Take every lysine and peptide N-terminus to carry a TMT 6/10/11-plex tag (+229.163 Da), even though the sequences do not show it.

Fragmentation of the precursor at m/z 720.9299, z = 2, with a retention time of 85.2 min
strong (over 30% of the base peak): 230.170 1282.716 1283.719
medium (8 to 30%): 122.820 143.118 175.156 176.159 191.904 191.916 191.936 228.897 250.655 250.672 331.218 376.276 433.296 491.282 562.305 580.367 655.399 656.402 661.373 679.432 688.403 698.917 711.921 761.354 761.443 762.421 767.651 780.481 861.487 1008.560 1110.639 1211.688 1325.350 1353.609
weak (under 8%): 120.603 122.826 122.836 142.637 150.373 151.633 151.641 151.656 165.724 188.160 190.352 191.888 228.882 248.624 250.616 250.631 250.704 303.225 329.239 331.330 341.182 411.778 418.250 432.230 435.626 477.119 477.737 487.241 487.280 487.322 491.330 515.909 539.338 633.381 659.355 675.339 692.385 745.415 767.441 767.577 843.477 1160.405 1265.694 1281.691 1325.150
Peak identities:
whole tag: 230.170
a1+: 303.225
b1+: 331.218
y1+: 376.276
b2+: 418.250
y2+: 433.296
b4+: 562.305
y3+: 580.367
a5+: 633.381
b5+: 661.373
y4+: 679.432
precursor-H2O++: 711.921
b6+: 762.421
y5+: 780.481
b7-H2O+: 843.477
b7+: 861.487
b8+: 1008.560
y9+: 1110.639
Putative peptide: TSGSVTVFGK - almost certain
Modified residues: only the fixed ones
Elemental formula: C59[13C]8H111N13[15N]2O19
Mass error: +4.4 ppm
Share of listed intensity explained: 33%
Bond coverage: 8 of 9
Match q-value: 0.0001
Precursor neutral mass: 1439.845 Da
Residues the ladder does not order: G3-S4

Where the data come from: This one is from Lacticaseibacillus rhamnosus. Sample details: strain: BS-Pro-8 (KCTC 15876BP); material: bacterial vesicles (extracellular vesicles and cell-derived vesicles, pooled); method: TMT 6-plex, nano-LC C18, Orbitrap Exploris 480; tmt channels: extracellular vesicles and cell-derived vesicles. The protease here was trypsin. Fragmented by HCD.